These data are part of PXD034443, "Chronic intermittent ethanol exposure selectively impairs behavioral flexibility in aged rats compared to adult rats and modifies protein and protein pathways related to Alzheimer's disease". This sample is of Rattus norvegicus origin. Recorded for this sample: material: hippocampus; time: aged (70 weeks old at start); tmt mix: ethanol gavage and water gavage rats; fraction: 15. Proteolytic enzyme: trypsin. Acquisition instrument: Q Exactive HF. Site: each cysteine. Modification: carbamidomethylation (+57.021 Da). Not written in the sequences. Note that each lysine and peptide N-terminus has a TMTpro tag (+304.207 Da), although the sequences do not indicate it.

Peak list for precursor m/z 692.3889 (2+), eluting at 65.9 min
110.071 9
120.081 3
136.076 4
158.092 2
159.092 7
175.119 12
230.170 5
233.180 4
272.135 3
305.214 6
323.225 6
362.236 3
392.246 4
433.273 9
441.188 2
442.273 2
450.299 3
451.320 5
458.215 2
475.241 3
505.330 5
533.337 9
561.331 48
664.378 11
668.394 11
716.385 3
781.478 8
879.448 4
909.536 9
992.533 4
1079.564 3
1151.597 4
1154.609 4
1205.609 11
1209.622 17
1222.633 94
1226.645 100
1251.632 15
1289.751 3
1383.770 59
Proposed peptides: {"SIYLQWNR": 0.99}
Formula: C58[13C]7H99N15[15N]2O16; Calculated monoisotopic mass: 1382.7631 Da; Mass error: +0.1 ppm; Intensity explained: 28%; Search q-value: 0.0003; Source protein: Leucine-rich repeat transmembrane neuronal protein 4 (Lrrtm4, B4F7C5); Position in protein: 233-240; Taxon: Rattus norvegicus; Observed mass: 1382.763 Da
Interpreted peaks:
110.071 9 ?
120.081 3 ?
136.076 4 imm Y
158.092 2 y1-17
159.092 7 imm W
175.119 12 y1
230.170 5 ?
233.180 4 ?
272.135 3 y2-17
305.214 6 tag ion
323.225 6 ?
362.236 3 ?
392.246 4 b1
433.273 9 ?
441.188 2 ?
442.273 2 ?
450.299 3 ?
451.320 5 ?
458.215 2 y3-17
475.241 3 y3
505.330 5 b2
533.337 9 ?
561.331 48 ?
664.378 11 ?
668.394 11 b3
716.385 3 y5
781.478 8 b4
879.448 4 y6
909.536 9 b5
992.533 4 y7
1079.564 3 ?
1151.597 4 ?
1154.609 4 ?
1205.609 11 ?
1209.622 17 ?
1222.633 94 ?
1226.645 100 ?
1251.632 15 ?
1289.751 3 ?
1383.770 59 precursor